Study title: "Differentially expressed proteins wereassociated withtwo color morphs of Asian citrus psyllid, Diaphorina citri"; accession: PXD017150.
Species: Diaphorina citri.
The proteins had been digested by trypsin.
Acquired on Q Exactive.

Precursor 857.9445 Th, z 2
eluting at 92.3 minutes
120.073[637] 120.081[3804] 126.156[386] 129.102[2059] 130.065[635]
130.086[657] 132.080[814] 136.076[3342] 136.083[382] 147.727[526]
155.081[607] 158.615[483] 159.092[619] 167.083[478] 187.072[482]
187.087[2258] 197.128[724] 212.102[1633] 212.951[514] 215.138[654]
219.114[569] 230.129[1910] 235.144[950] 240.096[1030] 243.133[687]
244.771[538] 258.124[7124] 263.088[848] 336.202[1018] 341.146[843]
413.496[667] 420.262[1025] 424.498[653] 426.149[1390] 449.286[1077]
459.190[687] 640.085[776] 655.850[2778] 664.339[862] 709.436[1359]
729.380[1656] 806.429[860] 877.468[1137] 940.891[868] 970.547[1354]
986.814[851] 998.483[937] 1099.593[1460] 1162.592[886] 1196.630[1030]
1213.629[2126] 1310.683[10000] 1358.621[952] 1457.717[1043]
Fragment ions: 336.202 [y2 +FR[+14.0157]], 449.286 [y3 +I], 709.436 [y5 +FI], 970.547 [y7 +NF], 1099.593 [y8 +E], 1213.629 [y9 +N], 1310.683 [y10 +P], 655.850 [y10^2+], 729.380 [y11^2+ +F], 258.124 [b2 +AW], 230.129 [a2], 212.102 [internal PN], 341.146 [internal PNE], 120.081 [imm F], 159.092 [imm W]
Potential peptides: {"AWFPNENFFIIFR[+14.0157]": 0.90}
Mass error: +4.5 ppm
Bond coverage: 8 of 12
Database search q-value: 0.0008
Order not shown by the fragments: A1-W2, N7-F8, F9-I10, F12-R13